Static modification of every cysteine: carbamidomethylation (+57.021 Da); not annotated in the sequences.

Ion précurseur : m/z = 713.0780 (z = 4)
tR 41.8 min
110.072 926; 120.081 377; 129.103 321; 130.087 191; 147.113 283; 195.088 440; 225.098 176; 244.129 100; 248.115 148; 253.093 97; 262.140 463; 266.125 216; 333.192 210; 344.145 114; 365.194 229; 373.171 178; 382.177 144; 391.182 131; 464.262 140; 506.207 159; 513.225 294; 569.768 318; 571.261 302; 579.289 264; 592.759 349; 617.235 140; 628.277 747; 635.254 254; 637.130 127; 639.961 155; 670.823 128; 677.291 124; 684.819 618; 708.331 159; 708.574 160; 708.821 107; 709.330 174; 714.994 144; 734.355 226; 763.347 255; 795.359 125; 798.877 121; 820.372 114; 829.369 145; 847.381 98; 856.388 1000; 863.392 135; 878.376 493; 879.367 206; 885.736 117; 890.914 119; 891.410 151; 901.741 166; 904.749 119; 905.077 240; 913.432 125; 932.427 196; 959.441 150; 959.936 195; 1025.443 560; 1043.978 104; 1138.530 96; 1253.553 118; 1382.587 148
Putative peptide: HGAVVN(deam)ESHHDALVEDIFDKEDEDK
Certainty: firm
Alternatives: none
Monoisotopic mass: 2848.2788 Da
Bond coverage: 24 of 24
From protein: Peptidyl-prolyl cis-trans isomerase FKBP14 (FKBP14, Q9NWM8)
Protein positions: 171-195
Organism: Homo sapiens
Measured neutral mass: 2848.283 Da
Assigned peaks: imm H (110.072), imm F (120.081), y(1)-H2O+ (129.103), y(1)-NH3+ (130.087), y(1)+ (147.113), b(2)+ (195.088), int SH (225.098), y(2)-H2O+ (244.129), b(3)-H2O+ (248.115), int HD (253.093), y(2)+ (262.140), b(3)+ (266.125), int VN(deam)E (344.145), b(4)+ (365.194), y(3)-H2O+ (373.171), y(6)++ (382.177), y(3)+ (391.182), b(5)+ (464.262), y(4)+ (506.207), y(8)++ (513.225), y(9)++ (569.768), b(16)+++ (571.261), b(6)+ (579.289), b(11)++ (592.759), b(12)++ (628.277), y(5)+ (635.254), y(16)+++ (639.961), b(13)++ (684.819), b(7)+ (708.331), precursor-H2O++++ (708.574), precursor-NH3++++ (708.821), b(14)++ (734.355), y(6)+ (763.347), b(8)+ (795.359), b(15)++ (798.877), b(22)+++ (820.372), b(16)-H2O++ (847.381), b(16)++ (856.388), b(23)+++ (863.392), y(7)+ (878.376), y(23)+++ (885.736), y(15)++ (890.914), y(15)++ isotope (891.410), b(24)+++ (901.741), y(24)+++ (904.749), y(24)+++ isotope (905.077), b(9)+ (932.427), y(16)++ (959.441), y(16)++ isotope (959.936), y(8)+ (1025.443), b(19)++ (1043.978), y(9)+ (1138.530), y(10)+ (1253.553), y(11)+ (1382.587)

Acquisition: The material is from Homo sapiens. Enzyme: trypsin. Fragmentation = HCD.